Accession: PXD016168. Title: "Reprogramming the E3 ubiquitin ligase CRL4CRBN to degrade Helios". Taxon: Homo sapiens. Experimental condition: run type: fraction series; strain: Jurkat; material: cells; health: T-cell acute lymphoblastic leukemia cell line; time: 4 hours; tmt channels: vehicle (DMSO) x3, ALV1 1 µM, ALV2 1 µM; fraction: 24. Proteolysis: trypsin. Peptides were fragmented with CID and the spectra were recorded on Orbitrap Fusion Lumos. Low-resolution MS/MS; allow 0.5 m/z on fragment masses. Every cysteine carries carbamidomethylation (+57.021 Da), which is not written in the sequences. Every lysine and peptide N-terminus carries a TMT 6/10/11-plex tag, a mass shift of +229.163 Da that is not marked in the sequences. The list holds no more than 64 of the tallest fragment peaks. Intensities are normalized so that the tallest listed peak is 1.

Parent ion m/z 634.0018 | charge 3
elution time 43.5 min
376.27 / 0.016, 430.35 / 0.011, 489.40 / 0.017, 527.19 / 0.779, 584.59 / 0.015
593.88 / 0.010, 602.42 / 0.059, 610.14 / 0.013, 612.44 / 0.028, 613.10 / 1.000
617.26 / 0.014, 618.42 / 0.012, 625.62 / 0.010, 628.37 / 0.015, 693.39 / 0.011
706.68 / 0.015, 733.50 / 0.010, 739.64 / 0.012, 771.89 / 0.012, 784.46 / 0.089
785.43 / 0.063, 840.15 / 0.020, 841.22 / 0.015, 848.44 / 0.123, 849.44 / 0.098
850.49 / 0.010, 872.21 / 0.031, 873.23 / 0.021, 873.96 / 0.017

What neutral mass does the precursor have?
Evaluating 3 × (m/z − 1.00728) gives 1898.984 Da.

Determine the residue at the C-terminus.
K, that is, lysine.

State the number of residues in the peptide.
Residue count: 11.

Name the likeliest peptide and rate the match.
EVM(+15.99)QDYRDELK, probability 99%

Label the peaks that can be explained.
527.19 y6^2, 848.44 b5

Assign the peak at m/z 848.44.
m/z 848.44 is due to b5, that is, the first 5 residues (EVMQD), charge 1+.

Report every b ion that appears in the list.
b5.

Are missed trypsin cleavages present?
1, on the C-terminal side of R7.

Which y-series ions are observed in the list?
y6.